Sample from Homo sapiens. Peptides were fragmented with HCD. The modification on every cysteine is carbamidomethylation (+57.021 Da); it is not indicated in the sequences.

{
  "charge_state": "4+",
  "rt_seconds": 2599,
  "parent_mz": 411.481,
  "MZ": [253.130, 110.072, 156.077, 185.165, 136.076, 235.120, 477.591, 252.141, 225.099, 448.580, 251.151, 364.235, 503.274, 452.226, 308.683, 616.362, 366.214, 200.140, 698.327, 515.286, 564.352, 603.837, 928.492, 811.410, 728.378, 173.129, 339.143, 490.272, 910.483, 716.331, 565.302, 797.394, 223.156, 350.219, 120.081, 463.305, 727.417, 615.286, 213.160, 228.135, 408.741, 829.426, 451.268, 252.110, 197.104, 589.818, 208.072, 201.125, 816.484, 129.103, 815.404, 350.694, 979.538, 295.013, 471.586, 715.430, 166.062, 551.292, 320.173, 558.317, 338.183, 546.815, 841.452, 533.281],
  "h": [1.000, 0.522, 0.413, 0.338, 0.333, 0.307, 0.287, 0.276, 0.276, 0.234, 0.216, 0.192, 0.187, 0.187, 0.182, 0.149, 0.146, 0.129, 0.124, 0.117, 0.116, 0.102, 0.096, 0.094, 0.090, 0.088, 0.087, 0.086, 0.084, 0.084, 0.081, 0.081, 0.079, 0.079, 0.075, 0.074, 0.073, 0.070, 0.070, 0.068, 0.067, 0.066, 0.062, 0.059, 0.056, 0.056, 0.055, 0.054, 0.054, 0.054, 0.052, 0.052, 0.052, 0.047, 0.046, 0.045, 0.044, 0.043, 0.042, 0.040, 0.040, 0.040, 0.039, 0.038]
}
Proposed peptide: VLSHNLYTVLHIPH - 99%
Modified residues: none
Formula: C77H119N21O19
Calculated mass: 1641.8991 Da
Share of listed intensity explained: 82%
Protein's organism: Homo sapiens
Observed mass: 1641.895 Da
Order not shown by the fragments: none
Peak assignments: 110.072 imm H; 136.076 imm Y; 156.077 y1; 173.129 LS-CO internal; 185.165 a2; 197.104 SH-CO internal; 200.140 NL-CO internal; 201.125 LS internal; 213.160 b2; 223.156 LH-CO internal; 225.099 SH internal; 228.135 NL internal; 235.120 y2-H2O; 251.151 LH internal; 252.110 HN internal; 252.141 y4²⁺; 253.130 y2; 308.683 y5²⁺; 320.173 LSH-H2O internal; 338.183 LSH internal; 339.143 SHN internal; 350.219 VLH internal; 364.235 LHI internal; 366.214 y3; 408.741 y7²⁺; 448.580 y11³⁺; 451.268 TVLH internal; 452.226 LSHN internal; 463.305 VLHI internal; 477.591 y12³⁺; 490.272 y8²⁺; 503.274 y4; 515.286 y13³⁺; 533.281 b5-H2O; 546.815 y9²⁺; 551.292 b5; 603.837 y10²⁺; 616.362 y5; 715.430 y6; 910.483 b8-H2O; 928.492 b8; 979.538 y8